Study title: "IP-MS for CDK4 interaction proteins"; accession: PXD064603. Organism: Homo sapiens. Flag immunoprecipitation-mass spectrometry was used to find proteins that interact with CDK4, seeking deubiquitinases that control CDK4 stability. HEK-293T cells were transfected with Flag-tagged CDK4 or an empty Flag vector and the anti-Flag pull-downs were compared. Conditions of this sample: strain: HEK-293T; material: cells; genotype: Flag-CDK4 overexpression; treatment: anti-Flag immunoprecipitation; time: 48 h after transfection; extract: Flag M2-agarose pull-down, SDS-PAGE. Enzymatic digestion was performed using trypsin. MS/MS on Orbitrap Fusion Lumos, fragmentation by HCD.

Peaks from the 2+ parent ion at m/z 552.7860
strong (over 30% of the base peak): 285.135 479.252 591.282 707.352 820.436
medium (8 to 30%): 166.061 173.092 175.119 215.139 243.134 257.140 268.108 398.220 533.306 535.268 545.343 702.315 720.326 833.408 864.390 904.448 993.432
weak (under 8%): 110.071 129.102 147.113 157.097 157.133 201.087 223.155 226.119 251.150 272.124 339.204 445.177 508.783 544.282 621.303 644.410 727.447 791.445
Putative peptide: FHLC[Propionamide]SVATR
Estimated probability: 0.90
Modifications: propionamide on C4
Backbone bonds with an ion: 5 of 8
From protein: AP-2 complex subunit alpha-1 (AP2A1, O95782)
Protein's organism: Homo sapiens
Order taken from the database: S5-T8
Fragment matches: 175.119 y1, 533.306 y5, 707.352 y6, 820.436 y7, 479.252 y8^2+, 285.135 b2, 398.220 b3, 257.140 a2, 173.092 int(AT), 223.155 int(HL-CO), 251.150 int(HL), 110.071 immonium H